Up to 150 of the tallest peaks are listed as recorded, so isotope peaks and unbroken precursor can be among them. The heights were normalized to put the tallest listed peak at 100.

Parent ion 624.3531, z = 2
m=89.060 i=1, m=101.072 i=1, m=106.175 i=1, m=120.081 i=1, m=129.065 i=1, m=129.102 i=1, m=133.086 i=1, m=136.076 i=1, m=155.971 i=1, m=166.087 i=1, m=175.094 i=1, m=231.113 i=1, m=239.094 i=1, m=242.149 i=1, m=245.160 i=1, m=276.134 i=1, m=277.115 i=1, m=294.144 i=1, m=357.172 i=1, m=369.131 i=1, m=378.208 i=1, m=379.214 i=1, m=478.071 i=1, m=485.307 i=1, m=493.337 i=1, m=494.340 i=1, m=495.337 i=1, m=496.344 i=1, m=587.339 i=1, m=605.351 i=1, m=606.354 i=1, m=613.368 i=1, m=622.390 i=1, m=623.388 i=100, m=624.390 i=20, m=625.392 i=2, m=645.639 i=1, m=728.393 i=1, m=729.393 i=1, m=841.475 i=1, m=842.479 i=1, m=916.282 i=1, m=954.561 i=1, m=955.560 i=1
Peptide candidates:
1. KSLGVQDLLQF - firm, 99%
Modified residues: none; Molecular formula: C57H94N14O17; Cleavages seen: 6 of 10; Protein: Pre-mRNA-splicing factor ATP-dependent RNA helicase PRP16 (DHX38, Q92620); Observed mass: 1246.692 Da
Interpreted peaks:
101.07 → Q immonium
120.08 → F immonium
166.09 → y1
276.13 → y2-H2O
277.12 → y2-NH3
294.14 → y2
485.31 → b5
613.37 → b6
728.39 → b7
729.39 → b7 isotope
841.48 → b8
842.48 → b8 isotope
954.56 → b9
955.56 → b9 isotope

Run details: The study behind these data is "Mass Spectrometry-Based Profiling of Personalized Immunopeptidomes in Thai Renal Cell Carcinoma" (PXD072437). The sample was obtained from Homo sapiens. The sample: material: kidney tumour tissue; clinical group: renal cell carcinoma; extract: HLA class I immunopeptides (W6/32 immunoprecipitation); fraction: 9. Which protease was used? None; the peptides were measured undigested. Run on Q Exactive HF.